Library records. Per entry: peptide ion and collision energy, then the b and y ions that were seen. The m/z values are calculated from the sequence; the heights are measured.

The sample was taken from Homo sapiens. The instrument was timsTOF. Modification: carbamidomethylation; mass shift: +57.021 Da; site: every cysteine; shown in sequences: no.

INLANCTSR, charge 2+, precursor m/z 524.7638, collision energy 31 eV
m=637.272 i=999 = y5
m=821.393 i=962 = y7
m=708.309 i=744 = y6
m=341.218 i=685 = b3
m=523.229 i=532 = y4
m=228.134 i=518 = b2
m=935.436 i=430 = y8
m=363.199 i=321 = y3

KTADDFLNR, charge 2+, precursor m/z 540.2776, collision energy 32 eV
m=951.453 i=999 = y8
m=664.341 i=866 = y5
m=850.405 i=819 = y7
m=779.368 i=425 = y6
m=289.162 i=383 = y2
m=678.309 i=345 = b6
m=791.393 i=298 = b7
m=549.314 i=292 = y4
m=402.246 i=239 = y3

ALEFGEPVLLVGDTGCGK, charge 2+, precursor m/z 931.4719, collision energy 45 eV
m=522.234 i=999 = y5
m=461.239 i=937 = b4
m=637.261 i=681 = y6
m=793.351 i=681 = y8
m=647.304 i=663 = b6
m=518.261 i=628 = b5
m=314.171 i=548 = b3
m=1168.661 i=504 = b11
m=1118.587 i=460 = y11
m=694.282 i=451 = y7
m=1215.640 i=407 = y12
m=1401.704 i=380 = y14
m=843.425 i=362 = b8
m=1677.815 i=336 = y16
m=1019.519 i=274 = y10
m=1069.593 i=265 = b10
m=906.435 i=106 = y9

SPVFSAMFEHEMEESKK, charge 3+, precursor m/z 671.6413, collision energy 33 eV
m=865.382 i=999 = y14 2+
m=518.261 i=605 = b5
m=791.847 i=591 = y13 2+
m=748.331 i=489 = y12 2+
m=914.916 i=360 = y15 2+
m=1017.467 i=320 = y8
m=431.229 i=306 = b4
m=1146.510 i=285 = y9
m=1293.578 i=170 = y10

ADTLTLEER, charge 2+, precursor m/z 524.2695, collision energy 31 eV
m=647.336 i=999 = y5
m=546.288 i=287 = y4
m=187.071 i=217 = b2
m=433.204 i=184 = y3
m=976.495 i=178 = y8
m=304.162 i=174 = y2
m=288.119 i=147 = b3
m=502.251 i=112 = b5
m=760.420 i=97 = y6
m=861.468 i=93 = y7
m=401.203 i=17 = b4

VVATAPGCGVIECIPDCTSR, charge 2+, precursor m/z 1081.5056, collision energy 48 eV
m=1008.424 i=999 = y8
m=735.309 i=921 = y6
m=442.266 i=611 = b5
m=848.393 i=311 = y7
m=1137.466 i=233 = y9

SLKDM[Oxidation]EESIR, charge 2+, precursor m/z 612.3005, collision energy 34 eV
m=375.235 i=999 = y3
m=504.278 i=646 = y4
m=633.320 i=626 = y5
m=591.281 i=575 = b5
m=895.383 i=454 = y7
m=849.366 i=444 = b7
m=1049.482 i=414 = b9
m=936.398 i=404 = b8
m=444.245 i=293 = b4
m=780.356 i=293 = y6
m=1023.478 i=282 = y8
m=720.323 i=121 = b6

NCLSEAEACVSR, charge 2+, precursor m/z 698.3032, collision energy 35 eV
m=388.165 i=999 = b3
m=1008.441 i=923 = y9
m=792.367 i=771 = y7
m=592.287 i=580 = y5
m=921.409 i=571 = y8
m=604.240 i=533 = b5
m=521.250 i=447 = y4
m=475.197 i=438 = b4
m=1121.526 i=419 = y10
m=721.330 i=247 = y6

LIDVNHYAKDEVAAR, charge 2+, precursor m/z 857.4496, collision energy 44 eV
m=441.271 i=999 = b4
m=246.156 i=636 = y2
m=859.463 i=580 = y8
m=1022.527 i=552 = y9
m=855.436 i=524 = b7
m=342.202 i=496 = b3
m=660.331 i=468 = y6
m=788.426 i=468 = y7
m=545.304 i=447 = y5
m=1298.638 i=363 = b11
m=1159.585 i=342 = y10
m=926.473 i=321 = b8
m=692.373 i=293 = b6

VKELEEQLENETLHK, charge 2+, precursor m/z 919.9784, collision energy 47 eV
m=728.383 i=999 = b6
m=969.525 i=916 = b8
m=357.213 i=904 = b3
m=870.432 i=880 = y7
m=741.389 i=749 = y6
m=856.441 i=654 = b7
m=1240.617 i=571 = y10
m=498.303 i=511 = y4
m=1482.743 i=452 = y12
m=284.172 i=333 = y2
m=397.256 i=309 = y3
m=1111.574 i=262 = y9
m=983.516 i=143 = y8
m=1369.659 i=119 = y11